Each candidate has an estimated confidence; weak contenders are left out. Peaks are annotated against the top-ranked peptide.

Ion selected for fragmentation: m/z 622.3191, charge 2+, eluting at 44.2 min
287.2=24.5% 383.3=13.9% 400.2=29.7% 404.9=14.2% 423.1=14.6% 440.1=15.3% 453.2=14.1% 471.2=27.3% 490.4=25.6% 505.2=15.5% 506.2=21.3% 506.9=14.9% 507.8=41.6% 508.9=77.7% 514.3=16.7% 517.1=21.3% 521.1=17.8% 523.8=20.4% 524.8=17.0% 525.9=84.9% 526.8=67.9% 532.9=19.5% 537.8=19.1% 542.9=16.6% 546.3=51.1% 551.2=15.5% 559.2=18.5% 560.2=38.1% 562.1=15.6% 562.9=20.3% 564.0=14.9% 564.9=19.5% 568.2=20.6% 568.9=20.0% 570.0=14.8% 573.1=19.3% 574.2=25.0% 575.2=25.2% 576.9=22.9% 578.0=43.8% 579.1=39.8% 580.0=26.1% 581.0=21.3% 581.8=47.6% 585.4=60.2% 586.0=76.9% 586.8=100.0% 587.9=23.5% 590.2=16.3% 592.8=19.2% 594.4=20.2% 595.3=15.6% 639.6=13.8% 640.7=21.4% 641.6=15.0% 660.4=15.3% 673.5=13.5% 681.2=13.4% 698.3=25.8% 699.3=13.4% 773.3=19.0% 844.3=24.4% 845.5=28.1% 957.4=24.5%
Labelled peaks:
546.3: y5
773.3: y7
844.3: y8
957.4: y9
287.2: b2
400.2: b3
471.2: b4
585.4: b5
698.3: b6
383.3: b3-NH3
453.2: b4-H2O
568.2: b5-NH3
699.3: b6 isotope
Peptide matches: {"[Carbamidomethyl]-NDLANLGNTVR": 0.50, "ND[Carbamidomethyl]LANLGNTVR": 0.35}
Same sequence; the site is what is uncertain.
Observed mass: 1242.624 Da

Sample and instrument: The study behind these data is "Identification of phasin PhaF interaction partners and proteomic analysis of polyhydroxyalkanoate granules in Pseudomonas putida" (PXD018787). This one is from Pseudomonas putida KT2440. Recorded for this sample: strain: KT2440; material: PHA granules; medium: M63 nitrogen-limited minimal medium with 15 mM sodium octanoate; time: 24 hours; extract: glycerol gradient granule isolation. The proteins were cleaved with trypsin. Instrument: LTQ Orbitrap Velos; fragmentation: CID. Fragment m/z values are accurate only to about 0.5.